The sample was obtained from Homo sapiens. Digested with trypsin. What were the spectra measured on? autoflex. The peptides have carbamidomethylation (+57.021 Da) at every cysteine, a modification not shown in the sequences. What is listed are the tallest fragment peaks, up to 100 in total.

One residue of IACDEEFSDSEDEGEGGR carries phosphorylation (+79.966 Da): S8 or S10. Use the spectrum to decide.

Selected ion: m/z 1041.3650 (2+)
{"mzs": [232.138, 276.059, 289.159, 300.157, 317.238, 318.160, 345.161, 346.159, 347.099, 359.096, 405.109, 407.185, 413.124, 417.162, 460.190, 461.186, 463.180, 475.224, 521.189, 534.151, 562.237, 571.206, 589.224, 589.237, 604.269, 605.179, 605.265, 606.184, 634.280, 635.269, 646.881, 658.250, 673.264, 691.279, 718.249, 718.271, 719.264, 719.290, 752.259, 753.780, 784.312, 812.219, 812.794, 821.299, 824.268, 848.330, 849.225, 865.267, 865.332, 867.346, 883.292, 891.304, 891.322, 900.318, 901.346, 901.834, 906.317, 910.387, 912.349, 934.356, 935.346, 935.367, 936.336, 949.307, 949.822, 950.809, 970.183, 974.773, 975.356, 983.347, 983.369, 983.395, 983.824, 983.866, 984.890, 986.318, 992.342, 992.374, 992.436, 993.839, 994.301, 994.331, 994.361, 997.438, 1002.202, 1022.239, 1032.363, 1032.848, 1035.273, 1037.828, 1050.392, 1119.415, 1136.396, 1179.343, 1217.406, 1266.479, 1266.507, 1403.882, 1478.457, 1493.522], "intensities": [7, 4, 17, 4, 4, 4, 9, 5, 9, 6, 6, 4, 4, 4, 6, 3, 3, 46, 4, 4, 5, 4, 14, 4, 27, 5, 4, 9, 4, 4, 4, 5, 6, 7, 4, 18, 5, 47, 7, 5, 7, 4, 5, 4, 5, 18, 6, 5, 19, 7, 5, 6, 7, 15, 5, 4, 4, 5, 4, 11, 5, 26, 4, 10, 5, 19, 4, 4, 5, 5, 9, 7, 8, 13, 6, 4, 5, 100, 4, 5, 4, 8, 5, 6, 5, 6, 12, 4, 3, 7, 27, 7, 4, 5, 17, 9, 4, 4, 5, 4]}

Ion evidence (y9+ at 935.367 and y10+ at 1050.392) fits S8, not S10. The location is S8: IACDEEFS(ph)DSEDEGEGGR.

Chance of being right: 0.99
Explained peaks: 232.138 = y2+; 289.159 = y3+; 345.161 = b3+; 347.099 = internal ACD; 405.109 = internal CDE; 460.190 = b4+; 475.224 = y5+; 521.189 = internal DEEF; 534.151 = internal CDEE; 589.224 = b5+; 604.269 = y6+; 718.271 = b6+; 719.290 = y7+; 848.330 = y8+; 865.332 = b7+; 900.318 = y16-H3PO4++; 934.356 = b8-H3PO4+; 935.367 = y9+; 949.307 = y16++; 992.374 = precursor-H3PO4++; 1032.363 = precursor-H2O++; 1032.848 = precursor-NH3++; 1050.392 = y10+; 1119.415 = y11-H3PO4+; 1217.406 = y11+; 1266.479 = y12-H3PO4+; 1478.457 = b12+; 1493.522 = y13+